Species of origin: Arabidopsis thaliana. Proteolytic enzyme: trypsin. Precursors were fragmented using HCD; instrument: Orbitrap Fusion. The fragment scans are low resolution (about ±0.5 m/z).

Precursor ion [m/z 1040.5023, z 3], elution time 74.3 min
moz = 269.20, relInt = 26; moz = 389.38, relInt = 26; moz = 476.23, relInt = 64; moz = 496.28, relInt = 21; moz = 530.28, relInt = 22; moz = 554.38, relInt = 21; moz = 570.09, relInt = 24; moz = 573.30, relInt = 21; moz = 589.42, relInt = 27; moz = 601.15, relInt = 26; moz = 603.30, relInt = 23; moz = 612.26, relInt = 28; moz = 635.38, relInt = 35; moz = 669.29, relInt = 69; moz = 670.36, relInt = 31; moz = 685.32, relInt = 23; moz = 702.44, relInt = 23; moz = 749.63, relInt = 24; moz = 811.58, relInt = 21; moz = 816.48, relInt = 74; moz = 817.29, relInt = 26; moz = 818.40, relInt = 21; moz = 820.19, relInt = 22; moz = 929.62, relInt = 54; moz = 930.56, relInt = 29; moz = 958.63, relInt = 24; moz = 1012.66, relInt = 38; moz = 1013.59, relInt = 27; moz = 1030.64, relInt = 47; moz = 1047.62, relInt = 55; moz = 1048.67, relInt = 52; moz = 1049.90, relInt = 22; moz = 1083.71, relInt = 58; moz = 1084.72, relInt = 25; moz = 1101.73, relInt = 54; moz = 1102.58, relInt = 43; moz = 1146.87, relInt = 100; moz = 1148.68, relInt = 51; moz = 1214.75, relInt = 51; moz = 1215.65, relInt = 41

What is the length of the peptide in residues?
Residues: 29.

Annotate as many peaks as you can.
389.38 = y4, 476.23 = y5, 554.38 = b5, 589.42 = y6, 669.29 = b6, 670.36 = b6 iso1, 702.44 = y7, 816.48 = b7, 817.29 = b7 iso1, 929.62 = b8, 930.56 = b8 iso1, 1012.66 = b9-H2O, 1030.64 = b9, 1047.62 = y10, 1083.71 = b10-H2O, 1084.72 = b10-H2O iso1, 1101.73 = b10, 1102.58 = b10 iso1, 1146.87 = y11, 1214.75 = b11, 1215.65 = b11 iso1

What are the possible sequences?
{"[-17.0265]-QAYAHDFITALPNGYNTIVDDDLLSGGQK": "99%"}

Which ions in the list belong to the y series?
y4, y5, y6, y7, y10 and y11.